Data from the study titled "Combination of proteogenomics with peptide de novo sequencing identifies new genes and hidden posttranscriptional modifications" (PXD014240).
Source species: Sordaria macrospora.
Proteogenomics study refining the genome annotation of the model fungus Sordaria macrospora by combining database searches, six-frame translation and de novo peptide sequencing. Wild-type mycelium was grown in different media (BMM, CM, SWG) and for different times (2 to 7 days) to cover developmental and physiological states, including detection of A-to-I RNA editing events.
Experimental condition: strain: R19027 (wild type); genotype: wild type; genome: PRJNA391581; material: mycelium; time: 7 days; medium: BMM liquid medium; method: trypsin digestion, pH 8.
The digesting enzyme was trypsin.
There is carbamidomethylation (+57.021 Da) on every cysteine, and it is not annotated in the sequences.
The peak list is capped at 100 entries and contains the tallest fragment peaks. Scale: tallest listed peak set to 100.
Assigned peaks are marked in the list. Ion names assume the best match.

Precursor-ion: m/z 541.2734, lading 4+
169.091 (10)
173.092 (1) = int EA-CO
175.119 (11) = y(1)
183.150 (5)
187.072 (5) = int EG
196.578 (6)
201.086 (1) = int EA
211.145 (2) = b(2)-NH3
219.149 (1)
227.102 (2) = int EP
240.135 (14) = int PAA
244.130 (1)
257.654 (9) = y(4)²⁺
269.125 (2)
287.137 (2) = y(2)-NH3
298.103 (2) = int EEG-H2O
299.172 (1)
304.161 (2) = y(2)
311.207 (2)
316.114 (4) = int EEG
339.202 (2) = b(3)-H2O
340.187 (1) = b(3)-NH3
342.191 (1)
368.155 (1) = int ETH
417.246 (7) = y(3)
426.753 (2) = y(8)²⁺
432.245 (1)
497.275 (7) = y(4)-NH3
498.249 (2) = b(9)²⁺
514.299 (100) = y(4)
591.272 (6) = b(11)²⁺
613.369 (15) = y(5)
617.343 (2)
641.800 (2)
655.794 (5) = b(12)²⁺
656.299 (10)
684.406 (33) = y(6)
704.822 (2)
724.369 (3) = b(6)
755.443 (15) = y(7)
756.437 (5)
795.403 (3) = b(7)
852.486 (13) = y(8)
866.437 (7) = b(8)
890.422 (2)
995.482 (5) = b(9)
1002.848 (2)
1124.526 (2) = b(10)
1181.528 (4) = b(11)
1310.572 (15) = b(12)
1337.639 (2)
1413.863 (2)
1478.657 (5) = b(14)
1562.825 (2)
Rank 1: KVETHEAAEEGEPAAVPLER, 0.99
Modified residues: none; Formula: C92H148N26O34; Monoisotopic mass: 2161.0651 Da; Matched intensity: 83%; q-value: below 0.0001; Source protein: SH3 domain-containing protein (SMACR_07376, A0A8S8ZRZ9); Precursor neutral mass: 2161.064 Da; Residues whose order the peaks leave open: K1-E6